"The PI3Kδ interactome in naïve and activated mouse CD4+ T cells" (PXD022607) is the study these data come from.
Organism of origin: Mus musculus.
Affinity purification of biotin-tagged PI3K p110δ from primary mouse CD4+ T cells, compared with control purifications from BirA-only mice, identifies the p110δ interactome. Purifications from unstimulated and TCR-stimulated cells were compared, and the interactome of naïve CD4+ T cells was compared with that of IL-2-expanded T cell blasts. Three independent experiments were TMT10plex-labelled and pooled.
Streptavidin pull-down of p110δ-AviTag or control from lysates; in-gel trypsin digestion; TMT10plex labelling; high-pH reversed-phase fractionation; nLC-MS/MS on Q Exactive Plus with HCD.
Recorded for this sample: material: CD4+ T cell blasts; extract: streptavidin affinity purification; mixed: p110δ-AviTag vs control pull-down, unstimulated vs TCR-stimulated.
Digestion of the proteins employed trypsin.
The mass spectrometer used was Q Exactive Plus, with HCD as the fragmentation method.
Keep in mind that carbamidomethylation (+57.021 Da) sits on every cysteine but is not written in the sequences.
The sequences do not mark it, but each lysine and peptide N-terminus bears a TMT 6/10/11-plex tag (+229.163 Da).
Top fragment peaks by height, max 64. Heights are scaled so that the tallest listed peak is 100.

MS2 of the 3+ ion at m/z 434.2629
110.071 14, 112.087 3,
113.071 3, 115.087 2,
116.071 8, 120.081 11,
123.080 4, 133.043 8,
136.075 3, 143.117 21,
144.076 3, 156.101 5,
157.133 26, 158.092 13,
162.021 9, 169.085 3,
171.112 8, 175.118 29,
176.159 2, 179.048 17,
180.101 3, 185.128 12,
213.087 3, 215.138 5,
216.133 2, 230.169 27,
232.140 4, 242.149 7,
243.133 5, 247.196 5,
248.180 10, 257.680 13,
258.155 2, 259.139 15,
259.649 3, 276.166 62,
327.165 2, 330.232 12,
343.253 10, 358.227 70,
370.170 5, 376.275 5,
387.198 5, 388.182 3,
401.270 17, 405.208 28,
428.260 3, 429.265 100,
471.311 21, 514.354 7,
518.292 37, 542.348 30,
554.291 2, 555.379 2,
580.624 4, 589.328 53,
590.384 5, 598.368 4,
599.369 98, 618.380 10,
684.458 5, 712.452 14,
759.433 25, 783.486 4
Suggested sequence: QAIGIALETR, confident
Modified residues: only the fixed ones; Explained intensity: 79%; Bonds covered: 9 of 9; Source protein: 26S proteasome non-ATPase regulatory subunit 1 (Psmd1, Q3TXS7); Location: 149-158
Fragment matches: 175.118: y1, 276.166: y2, 405.208: y3, 518.292: y4, 259.649: y4(2+), 589.328: y5, 759.433: y7, 358.227: b1, 429.265: b2, 542.348: b3, 599.369: b4, 712.452: b5, 783.486: b6, 158.092: y1-NH3, 258.155: y2-H2O, 259.139: y2-NH3, 387.198: y3-H2O, 388.182: y3-NH3, 330.232: a1, 401.270: a2, 514.354: a3, 684.458: a5, 428.260: prec-H2O(3+), 143.117: internal IG-CO, 157.133: internal AI-CO, 171.112: internal IG, 185.128: internal AI, 215.138: internal LE-CO, 242.149: internal AIG, 243.133: internal LE, 112.087: R-NH3 immonium, 230.169: tag ion